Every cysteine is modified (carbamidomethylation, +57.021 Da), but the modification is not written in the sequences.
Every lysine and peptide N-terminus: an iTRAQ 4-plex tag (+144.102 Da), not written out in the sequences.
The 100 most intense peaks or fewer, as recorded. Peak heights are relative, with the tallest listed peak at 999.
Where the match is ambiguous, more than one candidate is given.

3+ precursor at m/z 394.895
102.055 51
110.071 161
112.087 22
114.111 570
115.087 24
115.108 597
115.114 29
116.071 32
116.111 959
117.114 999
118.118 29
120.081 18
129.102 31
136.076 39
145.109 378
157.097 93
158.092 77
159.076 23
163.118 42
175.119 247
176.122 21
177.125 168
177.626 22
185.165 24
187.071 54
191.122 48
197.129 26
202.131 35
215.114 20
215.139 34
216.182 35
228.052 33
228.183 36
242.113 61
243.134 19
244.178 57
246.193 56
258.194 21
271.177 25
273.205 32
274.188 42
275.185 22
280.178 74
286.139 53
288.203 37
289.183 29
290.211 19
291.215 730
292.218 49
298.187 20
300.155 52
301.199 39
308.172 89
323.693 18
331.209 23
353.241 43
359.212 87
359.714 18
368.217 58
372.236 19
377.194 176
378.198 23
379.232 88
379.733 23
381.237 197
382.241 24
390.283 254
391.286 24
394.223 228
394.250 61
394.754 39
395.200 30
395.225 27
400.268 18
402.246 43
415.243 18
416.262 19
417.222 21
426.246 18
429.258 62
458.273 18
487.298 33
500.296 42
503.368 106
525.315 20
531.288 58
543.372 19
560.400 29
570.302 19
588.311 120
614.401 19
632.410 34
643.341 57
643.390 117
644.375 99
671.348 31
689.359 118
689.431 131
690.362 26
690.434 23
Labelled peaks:
m/z 175.119: y1 +R
m/z 288.203: y2 +L
m/z 588.311: y5 +ENG
m/z 689.359: y6 +T
m/z 244.178: b1 +V
m/z 381.237: b2 +H
m/z 191.122: b2^2
m/z 298.187: b4^2 +LT
m/z 158.092: y1-NH3
m/z 271.177: y2-NH3
m/z 570.302: y5-H2O
m/z 671.348: y6-H2O
m/z 289.183: b4-H2O^2
m/z 216.182: a1
m/z 353.241: a2
m/z 102.055: imm E
m/z 110.071: imm H
m/z 112.087: imm R-NH3
m/z 145.109: whole tag
m/z 114.111: tag reporter
m/z 115.108: tag reporter
m/z 115.114: tag reporter
m/z 116.111: tag reporter
m/z 117.114: tag reporter
m/z 118.118: tag reporter+i
m/z 176.122: y1+i
m/z 382.241: b2+i
m/z 690.362: y6+i
Possible sequences:
1. VHLTENGLR, 98%
Modified residues: only the fixed ones | Calculated mass: 1181.6639 Da | Bonds covered: 6 of 8 | Protein: Leucine--tRNA ligase, cytoplasmic (Lars1, Q8BMJ2) | Position in protein: 1158-1166 | Order taken from the database: E5-G7

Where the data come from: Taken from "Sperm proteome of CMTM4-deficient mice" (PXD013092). The specimen is from Mus musculus. The sample: material: sperm; itraq mix: Cmtm4 knockout and wild type. The digestion used trypsin. Instrument: Q Exactive.